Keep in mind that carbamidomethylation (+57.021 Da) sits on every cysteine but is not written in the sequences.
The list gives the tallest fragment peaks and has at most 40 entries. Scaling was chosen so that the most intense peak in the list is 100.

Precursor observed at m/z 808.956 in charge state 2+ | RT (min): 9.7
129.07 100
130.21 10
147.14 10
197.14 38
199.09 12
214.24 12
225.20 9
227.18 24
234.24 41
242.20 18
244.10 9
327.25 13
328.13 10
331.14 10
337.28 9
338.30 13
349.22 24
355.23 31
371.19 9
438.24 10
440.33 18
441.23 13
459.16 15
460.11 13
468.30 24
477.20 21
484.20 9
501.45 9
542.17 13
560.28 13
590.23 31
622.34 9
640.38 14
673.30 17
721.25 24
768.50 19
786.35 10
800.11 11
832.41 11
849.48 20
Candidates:
1) KLLLTAQQMLQDSK - secure
Modifications: none | Formula: C70H125N19O22S | Neutral mass: 1615.897 Da
Peaks accounted for: 147.14 [y1]; 234.24 [y2]; 349.22 [y3]; 477.20 [y4]; 590.23 [y5]; 721.25 [y6]; 849.48 [y7]; 242.20 [b2]; 355.23 [b3]; 468.30 [b4]; 640.38 [b6]; 768.50 [b7]; 129.07 [y1-H2O]; 331.14 [y3-H2O]; 459.16 [y4-H2O]; 832.41 [y7-NH3]; 225.20 [b2-NH3]; 337.28 [b3-H2O]; 338.30 [b3-NH3]; 622.34 [b6-H2O]; 214.24 [a2]; 327.25 [a3]; 440.33 [a4]; 800.11 [prec-H2O 2+]

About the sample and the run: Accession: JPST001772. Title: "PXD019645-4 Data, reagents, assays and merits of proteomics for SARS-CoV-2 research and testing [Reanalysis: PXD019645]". Proteins were subjected to digestion with trypsin. Acquired on Orbitrap Fusion Lumos. Expect fragment mass errors of up to 0.5 m/z.